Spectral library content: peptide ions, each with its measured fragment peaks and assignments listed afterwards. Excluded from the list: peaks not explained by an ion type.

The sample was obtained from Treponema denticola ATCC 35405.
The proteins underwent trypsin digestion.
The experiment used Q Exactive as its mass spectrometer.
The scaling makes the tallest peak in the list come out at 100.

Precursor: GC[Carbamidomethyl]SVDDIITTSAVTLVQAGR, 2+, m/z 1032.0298
    133.043/8 imm C(cam)
    158.092/5 y1-17
    159.113/8 internal SV-28
    175.119/14 y1
    187.107/11 internal SV
    201.123/6 internal VT
    215.138/6 internal IT
    218.059/18 b2
    228.134/5 internal VQ
    229.116/5 internal DI
    232.140/8 y2
    287.080/24 b3-18
    302.134/5 internal SVD
    303.177/11 y3
    305.091/13 b3
    330.129/6 internal VDD
    344.145/10 internal DDI
    386.149/12 b4-18
    414.209/5 y4-17
    417.161/14 internal SVDD
    431.236/20 y4
    462.166/6 internal C[Carbamidomethyl]SVD
    519.186/7 b5
    530.308/16 y5
    616.202/8 b6-18
    634.212/5 b6
    643.392/11 y6
    719.301/4 a7
    729.285/6 b7-18
    744.437/27 y7
    747.295/7 b7
    843.505/17 y8
    914.542/21 y9
    1001.574/36 y10
    1102.621/38 y11
    1185.662/5 y12-18
    1203.668/100 y12
    1298.741/4 y13-18
    1316.752/84 y13
    1429.839/16 y14
    1544.863/12 y15
    1659.892/18 y16
Confidence: 0.99

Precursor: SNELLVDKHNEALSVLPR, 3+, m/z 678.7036
    174.087/9 a2
    175.119/28 y1
    185.056/36 b2-17
    199.181/15 internal LL-28
    202.082/100 b2
    215.139/25 internal EL-28
    227.176/12 internal LL
    243.133/27 internal EL
    244.093/17 internal NE
    244.129/21 internal DK
    252.108/13 internal HN
    255.145/30 y2-17
    272.172/32 y2
    314.098/36 b3-17
    331.125/68 b3
    385.256/16 y3
    427.180/10 b4-17
    444.209/13 b4
    484.323/14 y4
    568.316/36 y10^2
    571.357/50 y5
    632.367/16 y11^2
    684.440/34 y6
    689.875/10 y12^2
    739.409/15 y13^2
    755.477/43 y7
    795.954/16 y14^2
    884.524/27 y8
    998.563/46 y9
    1135.624/42 y10
    1378.744/11 y12
Confidence: 0.99

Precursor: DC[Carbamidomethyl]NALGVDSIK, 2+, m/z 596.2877
    129.102/57 y1-18
    130.086/32 y1-17
    133.043/13 imm C(cam)
    147.113/58 y1
    157.097/14 internal GV
    157.133/10 internal AL-28
    158.093/15 internal NA-28
    185.056/16 internal DS-18
    185.129/8 internal AL
    186.087/13 internal NA
    203.066/14 internal DS
    248.069/23 a2
    260.196/23 y2
    272.125/13 internal GVD
    275.081/12 internal C[Carbamidomethyl]N
    276.065/97 b2
    299.172/9 internal NAL
    346.119/12 internal C[Carbamidomethyl]NA
    347.229/47 y3
    356.193/10 internal NALG
    359.156/30 internal GVDS
    385.208/9 internal LGVD
    390.108/40 b3
    444.246/15 y4-18
    461.145/33 b4
    462.256/42 y4
    561.326/11 y5
    618.346/100 y6
    731.428/55 y7
    802.467/21 y8
    899.483/10 y9-17
    916.508/26 y9
Confidence: 0.99